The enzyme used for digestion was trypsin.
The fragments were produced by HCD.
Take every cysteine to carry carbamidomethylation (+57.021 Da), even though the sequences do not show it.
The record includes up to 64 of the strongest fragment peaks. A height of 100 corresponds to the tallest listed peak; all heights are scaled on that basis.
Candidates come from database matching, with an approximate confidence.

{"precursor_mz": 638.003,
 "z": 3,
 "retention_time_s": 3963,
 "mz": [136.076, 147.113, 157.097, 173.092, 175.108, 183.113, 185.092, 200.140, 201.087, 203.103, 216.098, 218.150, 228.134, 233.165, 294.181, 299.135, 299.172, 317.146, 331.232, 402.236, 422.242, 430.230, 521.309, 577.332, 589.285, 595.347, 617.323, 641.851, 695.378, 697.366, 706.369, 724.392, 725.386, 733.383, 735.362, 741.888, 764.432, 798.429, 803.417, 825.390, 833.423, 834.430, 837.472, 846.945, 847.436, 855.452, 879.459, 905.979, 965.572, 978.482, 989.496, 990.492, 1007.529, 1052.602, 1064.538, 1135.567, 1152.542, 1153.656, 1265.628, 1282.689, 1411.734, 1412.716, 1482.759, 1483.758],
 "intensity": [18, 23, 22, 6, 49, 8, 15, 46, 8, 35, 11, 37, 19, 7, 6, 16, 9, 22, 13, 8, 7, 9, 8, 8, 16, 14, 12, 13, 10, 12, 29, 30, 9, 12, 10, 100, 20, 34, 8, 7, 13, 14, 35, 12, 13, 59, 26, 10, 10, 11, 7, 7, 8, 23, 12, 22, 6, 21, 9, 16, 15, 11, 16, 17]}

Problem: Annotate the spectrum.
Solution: [(136.076, "imm. Y"), (147.113, "y1"), (173.092, "AE-CO internal"), (175.108, "a2"), (185.092, "b2-H2O"), (200.140, "y2-H2O"), (201.087, "AE internal"), (203.103, "b2"), (216.098, "TN internal"), (218.150, "y2"), (228.134, "NI internal"), (299.135, "b3-H2O"), (299.172, "NIA internal"), (317.146, "b3"), (331.232, "y3"), (402.236, "a4"), (430.230, "b4"), (577.332, "y10^2+"), (595.347, "y5"), (641.851, "y11^2+"), (697.366, "y12-H2O^2+"), (706.369, "y12^2+"), (724.392, "y6"), (733.383, "y13-NH3^2+"), (741.888, "y13^2+"), (798.429, "y14^2+"), (837.472, "y7"), (846.945, "y15-NH3^2+"), (855.452, "y15^2+"), (905.979, "y16^2+"), (965.572, "y8"), (1052.602, "y9"), (1153.656, "y10"), (1282.689, "y11"), (1411.734, "y12"), (1482.759, "y13"), (1483.758, "y13 iso1")]

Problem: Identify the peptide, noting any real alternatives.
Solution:
- TTNIAEETSKIETYIAK, high, 99%

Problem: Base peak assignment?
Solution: m/z 741.888 represents y13^2+, namely the last 13 residues (AEETSKIETYIAK), charge 2+.

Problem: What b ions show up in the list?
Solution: b2, b3 and b4.

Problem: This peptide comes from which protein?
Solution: Zinc finger and BTB domain-containing protein 38 (ZBTB38, Q8NAP3), residues 805 to 821.

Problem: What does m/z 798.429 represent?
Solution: The peak at m/z 798.429 comes from y14^2+, that is, the last 14 residues (IAEETSKIETYIAK), charge 2+.